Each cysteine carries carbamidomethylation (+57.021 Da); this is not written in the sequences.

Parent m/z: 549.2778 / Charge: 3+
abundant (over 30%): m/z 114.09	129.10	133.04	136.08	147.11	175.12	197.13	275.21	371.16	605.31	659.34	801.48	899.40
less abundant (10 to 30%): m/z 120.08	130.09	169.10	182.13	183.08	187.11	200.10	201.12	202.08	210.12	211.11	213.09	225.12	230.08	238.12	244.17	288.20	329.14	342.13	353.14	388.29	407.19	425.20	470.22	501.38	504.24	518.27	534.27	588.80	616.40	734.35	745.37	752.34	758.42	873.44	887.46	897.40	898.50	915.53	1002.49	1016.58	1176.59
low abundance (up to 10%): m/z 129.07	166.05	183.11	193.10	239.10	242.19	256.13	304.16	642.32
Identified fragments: 147.11 y1+ +K, 275.21 y2+ +K, 388.29 y3+ +I, 501.38 y4+ +L, 616.40 y5+ +D, 801.48 y7+ +GQ, 915.53 y8+ +N, 1016.58 y9+ +T, 1176.59 y10+ +C, 588.80 y10++, 256.13 b2+ +(+42.01)-VN, 371.16 b3+ +D, 470.22 b4+ +V, 129.10 y1-H2O+, 130.09 y1-NH3+, 898.50 y8-NH3+, 238.12 b2-H2O+, 239.10 b2-NH3+, 353.14 b3-H2O+, 114.09 a1+, 329.14 int NDV, 133.04 imm. C(cam)
Candidate: (+42.01)-VNDVCTNGQDLIKK (0.85)
Elemental formula: C68H116N20O25S | Calculated mass: 1644.8141 Da | Neutral mass: 1644.812 Da | Order taken from the database: V1-N2, G8-Q9

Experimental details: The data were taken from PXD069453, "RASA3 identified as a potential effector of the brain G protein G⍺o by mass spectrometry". Sample source (organism): Mus musculus. Experimental condition: material: whole brain lysate immunoprecipitate; treatment: control IgG IP; extract: gel plug in-gel tryptic digest. Protein digestion was performed with trypsin. Instrument: Q Exactive Plus (fragmentation by HCD).